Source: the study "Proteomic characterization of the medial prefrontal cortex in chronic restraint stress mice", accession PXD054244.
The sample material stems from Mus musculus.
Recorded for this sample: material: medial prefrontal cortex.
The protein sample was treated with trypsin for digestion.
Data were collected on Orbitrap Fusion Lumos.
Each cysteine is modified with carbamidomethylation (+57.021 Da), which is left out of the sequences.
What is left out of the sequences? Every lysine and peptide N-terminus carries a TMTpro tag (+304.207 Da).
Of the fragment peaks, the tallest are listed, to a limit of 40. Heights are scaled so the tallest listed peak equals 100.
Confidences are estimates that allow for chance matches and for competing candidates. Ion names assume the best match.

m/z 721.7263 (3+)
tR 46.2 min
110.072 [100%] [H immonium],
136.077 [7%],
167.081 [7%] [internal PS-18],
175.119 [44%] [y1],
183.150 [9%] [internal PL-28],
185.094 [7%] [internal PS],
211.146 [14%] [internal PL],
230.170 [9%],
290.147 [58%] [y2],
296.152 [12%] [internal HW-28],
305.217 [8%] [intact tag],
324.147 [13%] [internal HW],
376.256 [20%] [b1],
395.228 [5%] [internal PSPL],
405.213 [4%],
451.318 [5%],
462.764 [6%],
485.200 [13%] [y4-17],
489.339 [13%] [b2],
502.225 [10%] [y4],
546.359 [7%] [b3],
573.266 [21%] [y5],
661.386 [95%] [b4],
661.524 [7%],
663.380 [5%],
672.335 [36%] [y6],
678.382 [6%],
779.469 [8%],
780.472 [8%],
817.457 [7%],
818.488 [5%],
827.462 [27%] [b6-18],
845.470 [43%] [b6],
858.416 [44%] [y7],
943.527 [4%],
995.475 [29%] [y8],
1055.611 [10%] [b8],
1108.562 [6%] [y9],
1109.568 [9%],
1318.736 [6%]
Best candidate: AIGDPSPLIHWVAPDDR
Estimated probability: 99%
Modified residues: only the fixed ones
Calculated monoisotopic mass: 2162.1445 Da
Precursor error: +5.8 ppm
Intensity explained: 87%
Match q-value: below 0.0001
From protein: Leucine-rich repeat and fibronectin type-III domain-containing protein 2 (Lrfn2, Q80TG9)
Neutral mass: 2162.157 Da
Order taken from the database: P5-S6, P7-L8, P14-D15